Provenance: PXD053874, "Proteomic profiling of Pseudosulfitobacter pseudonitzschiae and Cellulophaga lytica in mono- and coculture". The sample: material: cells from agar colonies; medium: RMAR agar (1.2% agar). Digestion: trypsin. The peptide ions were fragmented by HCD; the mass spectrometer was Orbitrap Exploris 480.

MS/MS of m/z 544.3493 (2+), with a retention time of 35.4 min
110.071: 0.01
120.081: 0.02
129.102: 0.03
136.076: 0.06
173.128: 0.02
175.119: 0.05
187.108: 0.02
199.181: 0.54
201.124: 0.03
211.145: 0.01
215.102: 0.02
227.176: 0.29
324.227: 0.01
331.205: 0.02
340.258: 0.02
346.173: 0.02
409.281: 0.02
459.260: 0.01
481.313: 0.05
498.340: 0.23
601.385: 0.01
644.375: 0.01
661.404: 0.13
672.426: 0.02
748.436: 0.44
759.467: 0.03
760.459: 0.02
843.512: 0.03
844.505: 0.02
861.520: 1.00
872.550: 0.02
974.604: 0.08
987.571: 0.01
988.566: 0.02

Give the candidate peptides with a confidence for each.
IILSYPIIR, 0.99

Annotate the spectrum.
175.12 y1+ +R | 498.34 y4+ +PII | 661.40 y5+ +Y | 331.21 y5++ | 748.44 y6+ +S | 861.52 y7+ +L | 974.60 y8+ +I | 227.18 b2+ +II | 340.26 b3+ +L | 481.31 y4-NH3+ | 644.38 y5-NH3+ | 843.51 y7-H2O+ | 409.28 b4-H2O+ | 199.18 a2+ | 173.13 int(LS-CO) | 201.12 int(LS) | 211.15 int(PI) | 324.23 int(PII) | 136.08 imm Y

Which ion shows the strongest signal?
m/z 861.520 is y7+: the last 7 residues (LSYPIIR), charge 1+.

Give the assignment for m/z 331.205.
The ion y5++ gives the peak at m/z 331.205; it corresponds to the last 5 residues (YPIIR), charge 2+.